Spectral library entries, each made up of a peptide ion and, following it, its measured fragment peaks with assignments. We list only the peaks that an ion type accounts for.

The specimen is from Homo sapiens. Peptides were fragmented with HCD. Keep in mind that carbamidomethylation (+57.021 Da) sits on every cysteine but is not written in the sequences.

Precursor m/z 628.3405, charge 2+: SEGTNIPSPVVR
175.121	6	y1
189.089	4	a2
216.100	1	TN internal
217.084	6	b2
255.111	1	GTN-H2O internal
273.121	3	GTN internal
274.106	1	b3
357.144	3	b4-H2O
386.207	2	GTNI internal
453.289	2	y4-NH3
470.315	3	y4
471.189	4	b5-H2O
489.200	3	b5
557.346	4	y5
584.275	4	b6-H2O
602.284	3	b6
636.389	3	y6-H2O
637.376	3	y6-NH3
654.400	100	y6
767.488	5	y7
881.528	6	y8
1039.598	5	y10
Conf.: 0.99